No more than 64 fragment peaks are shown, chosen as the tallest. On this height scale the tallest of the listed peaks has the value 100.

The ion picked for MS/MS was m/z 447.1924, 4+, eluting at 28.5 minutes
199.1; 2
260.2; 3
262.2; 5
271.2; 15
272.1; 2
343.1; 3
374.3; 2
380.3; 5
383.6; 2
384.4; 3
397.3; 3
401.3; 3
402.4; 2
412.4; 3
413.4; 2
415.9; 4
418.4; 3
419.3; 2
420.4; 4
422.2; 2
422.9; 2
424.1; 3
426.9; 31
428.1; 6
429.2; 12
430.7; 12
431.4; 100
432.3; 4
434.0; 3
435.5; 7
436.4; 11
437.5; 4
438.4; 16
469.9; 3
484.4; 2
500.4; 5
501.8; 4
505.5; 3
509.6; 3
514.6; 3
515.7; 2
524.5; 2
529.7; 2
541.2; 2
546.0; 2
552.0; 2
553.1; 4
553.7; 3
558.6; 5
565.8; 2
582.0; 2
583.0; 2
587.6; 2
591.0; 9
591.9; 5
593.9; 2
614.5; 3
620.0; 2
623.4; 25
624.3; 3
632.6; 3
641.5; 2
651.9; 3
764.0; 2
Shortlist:
* IM[Oxidation]IMTDQDQDGSHIK with a calcium ion in place of two protons (+37.947 Da); the site is not settled, 65%
* IMIM[Oxidation]TDQDQDGSHIK plus a calcium ion in place of two protons (+37.947 Da), site not determined, 25%
Interpreted peaks under the best match:
199.1; 2 ?
260.2; 3 y2
262.2; 5 ?
271.2; 15 y5 2+
272.1; 2 ?
343.1; 3 ?
374.3; 2 b3
380.3; 5 ?
383.6; 2 ?
384.4; 3 ?
397.3; 3 y3
401.3; 3 ?
402.4; 2 ?
412.4; 3 ?
413.4; 2 ?
415.9; 4 ?
418.4; 3 ?
419.3; 2 ?
420.4; 4 ?
422.2; 2 ?
422.9; 2 ?
424.1; 3 ?
426.9; 31 ?
428.1; 6 ?
429.2; 12 ?
430.7; 12 ?
431.4; 100 ?
432.3; 4 ?
434.0; 3 ?
435.5; 7 ?
436.4; 11 ?
437.5; 4 ?
438.4; 16 ?
469.9; 3 ?
484.4; 2 ?
500.4; 5 ?
501.8; 4 ?
505.5; 3 ?
509.6; 3 ?
514.6; 3 ?
515.7; 2 ?
524.5; 2 ?
529.7; 2 ?
541.2; 2 y5
546.0; 2 ?
552.0; 2 ?
553.1; 4 ?
553.7; 3 ?
558.6; 5 ?
565.8; 2 ?
582.0; 2 ?
583.0; 2 ?
587.6; 2 ?
591.0; 9 y10 2+
591.9; 5 ?
593.9; 2 ?
614.5; 3 ?
620.0; 2 ?
623.4; 25 b10 2+
624.3; 3 ?
632.6; 3 ?
641.5; 2 ?
651.9; 3 ?
764.0; 2 ?

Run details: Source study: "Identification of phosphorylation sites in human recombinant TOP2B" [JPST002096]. The sample under study is from Homo sapiens. Sample conditions: strain: HEK293 (protein source); material: recombinant deubiquitinated TOP2B protein, gel band; treatment: ERK2 kinase; method: nano C18 LC-MS/MS, LTQ-Orbitrap Velos Pro, CID top-10. Cleaved with trypsin. Method used for fragmentation: CID. Fragments were measured at unit resolution, so match them within 0.5 m/z.